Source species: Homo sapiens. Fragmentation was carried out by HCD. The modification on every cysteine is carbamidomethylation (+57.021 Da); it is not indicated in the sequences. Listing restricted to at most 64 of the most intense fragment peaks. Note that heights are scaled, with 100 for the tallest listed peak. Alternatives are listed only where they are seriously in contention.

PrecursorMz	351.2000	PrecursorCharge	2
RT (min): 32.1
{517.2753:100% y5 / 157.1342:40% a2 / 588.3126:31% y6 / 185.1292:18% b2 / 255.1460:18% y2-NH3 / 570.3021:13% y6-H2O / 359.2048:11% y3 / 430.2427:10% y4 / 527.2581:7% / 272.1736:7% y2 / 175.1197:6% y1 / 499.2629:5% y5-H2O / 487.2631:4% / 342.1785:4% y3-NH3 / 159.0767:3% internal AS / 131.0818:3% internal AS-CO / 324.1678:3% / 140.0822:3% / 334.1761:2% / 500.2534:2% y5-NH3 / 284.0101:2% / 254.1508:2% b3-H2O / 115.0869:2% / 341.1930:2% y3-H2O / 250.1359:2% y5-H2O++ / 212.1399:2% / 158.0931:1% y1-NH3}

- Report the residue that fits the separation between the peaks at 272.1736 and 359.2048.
  Delta = 87.0312; match: serine (S) (residue mass 87.0320).

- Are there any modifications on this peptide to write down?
  Modifications to report: none.

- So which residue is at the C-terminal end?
  Residue: arginine (R).

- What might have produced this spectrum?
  {"LASASPR": "strong, 90%"}

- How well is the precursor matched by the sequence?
  The theoretical m/z is 351.2007, which gives an error of -1.9 ppm.

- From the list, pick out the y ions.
  y1, y2, y3, y4, y5 and y6.

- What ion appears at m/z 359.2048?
  m/z 359.2048 is identified as y3, representing the last 3 residues (SPR), charge 1+.